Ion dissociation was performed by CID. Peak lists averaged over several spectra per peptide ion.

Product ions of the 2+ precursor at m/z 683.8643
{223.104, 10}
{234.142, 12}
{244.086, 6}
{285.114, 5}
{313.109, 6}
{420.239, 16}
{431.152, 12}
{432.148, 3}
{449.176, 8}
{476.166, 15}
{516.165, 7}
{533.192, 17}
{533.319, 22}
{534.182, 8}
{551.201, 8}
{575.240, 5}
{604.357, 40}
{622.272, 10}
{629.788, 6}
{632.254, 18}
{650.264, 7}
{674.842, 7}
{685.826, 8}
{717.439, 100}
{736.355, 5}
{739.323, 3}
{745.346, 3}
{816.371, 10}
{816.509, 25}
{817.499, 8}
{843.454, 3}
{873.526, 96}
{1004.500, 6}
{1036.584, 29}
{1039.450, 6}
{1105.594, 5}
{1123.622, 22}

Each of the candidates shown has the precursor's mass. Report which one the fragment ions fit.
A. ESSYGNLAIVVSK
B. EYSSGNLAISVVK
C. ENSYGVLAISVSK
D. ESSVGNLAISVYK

C.

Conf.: 0.99
Ions assigned: {"y(2)": 234.142, "b(2)": 244.086, "b(3)-H2O": 313.109, "y(4)": 420.239, "b(4)-H2O": 476.166, "b(5)-H2O": 533.192, "y(5)": 533.319, "b(5)-NH3": 534.182, "b(5)": 551.201, "y(6)": 604.357, "a(6)": 622.272, "b(6)-H2O": 632.254, "b(6)": 650.264, "precursor-H2O 2+": 674.842, "y(7)": 717.439, "b(7)-H2O": 745.346, "b(8)-H2O": 816.371, "y(8)": 816.509, "y(8) isotope": 817.499, "y(9)": 873.526, "y(10)": 1036.584, "y(11)-H2O": 1105.594, "y(11)": 1123.622}